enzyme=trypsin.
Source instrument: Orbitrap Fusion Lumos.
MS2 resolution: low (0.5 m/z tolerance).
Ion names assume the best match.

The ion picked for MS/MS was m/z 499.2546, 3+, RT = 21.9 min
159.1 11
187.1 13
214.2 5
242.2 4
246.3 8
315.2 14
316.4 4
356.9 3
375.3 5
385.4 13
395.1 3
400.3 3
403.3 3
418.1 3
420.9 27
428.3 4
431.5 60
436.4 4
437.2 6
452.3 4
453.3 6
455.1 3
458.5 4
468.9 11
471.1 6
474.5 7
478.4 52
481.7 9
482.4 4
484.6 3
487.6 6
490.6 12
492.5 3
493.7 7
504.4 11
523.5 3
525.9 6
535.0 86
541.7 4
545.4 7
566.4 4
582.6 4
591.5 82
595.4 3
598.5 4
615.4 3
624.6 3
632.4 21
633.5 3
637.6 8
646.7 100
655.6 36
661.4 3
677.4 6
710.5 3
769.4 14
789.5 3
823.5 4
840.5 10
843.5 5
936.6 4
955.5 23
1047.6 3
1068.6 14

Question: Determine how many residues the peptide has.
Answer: 13 residues in total.

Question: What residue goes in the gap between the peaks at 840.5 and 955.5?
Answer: Gap 115.0: aspartate (D), residue mass 115.0.

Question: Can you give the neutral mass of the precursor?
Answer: 1494.742 Da [(m/z − 1.00728) × 3].

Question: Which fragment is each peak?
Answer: 246.3 y2 | 375.3 y3 | 504.4 y4 | 632.4 y5 | 769.4 y6 | 385.4 y6++ | 840.5 y7 | 420.9 y7++ | 955.5 y8 | 478.4 y8++ | 1068.6 y9 | 535.0 y9++ | 591.5 y10++ | 655.6 y11++ | 187.1 b2 | 315.2 b3 | 428.3 b4 | 661.4 b12++ | 823.5 y7-NH3 | 159.1 a2 | 633.5 y5 isotope

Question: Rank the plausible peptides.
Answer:
1) GEQIIDAHKEEAR: firm, 99%

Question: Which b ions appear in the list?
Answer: b2, b3, b4 and b12.

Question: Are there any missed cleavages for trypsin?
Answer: Cleavage was missed after K9, for a total of 1.

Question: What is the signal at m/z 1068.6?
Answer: The peak at m/z 1068.6 is y9: the last 9 residues (IDAHKEEAR), charge 1+.